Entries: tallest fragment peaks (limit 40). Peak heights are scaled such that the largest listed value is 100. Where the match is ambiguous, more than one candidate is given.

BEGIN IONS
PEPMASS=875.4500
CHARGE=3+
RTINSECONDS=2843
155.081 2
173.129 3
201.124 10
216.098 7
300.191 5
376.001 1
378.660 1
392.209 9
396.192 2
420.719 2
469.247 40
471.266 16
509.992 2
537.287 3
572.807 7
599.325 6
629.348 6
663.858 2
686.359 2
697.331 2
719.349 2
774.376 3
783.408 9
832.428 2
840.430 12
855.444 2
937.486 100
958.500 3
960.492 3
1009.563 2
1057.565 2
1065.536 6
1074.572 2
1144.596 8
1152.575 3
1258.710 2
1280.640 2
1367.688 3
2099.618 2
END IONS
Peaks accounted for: 471.266 = y(4), 599.325 = y(6), 686.359 = y(7), 783.408 = y(8), 392.209 = y(8)^2, 840.430 = y(9), 420.719 = y(9)^2, 937.486 = y(10), 469.247 = y(10)^2, 1065.536 = y(11), 1152.575 = y(12), 1280.640 = y(14), 1367.688 = y(15), 201.124 = b(2), 300.191 = b(3), 719.349 = b(7), 832.428 = b(8), 960.492 = b(9), 1144.596 = b(11), 1009.563 = b(10)-64, 173.129 = a(2), 155.081 = int PG, 216.098 = int SQ
Rank 1: SLVSQGM[+15.9949]IQLALSGASQPGPSGAPAQR (confident, 99%)
Elemental formula: C110H186N34O38S
Monoisotopic mass: 2623.3388 Da
Precursor mass error: -4.0 ppm
Source protein: Reticulophagy regulator 3 (RETREG3, Q86VR2)
Location: 399-425
Precursor neutral mass: 2623.328 Da

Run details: Biological source: Homo sapiens. Fragmentation technique: HCD.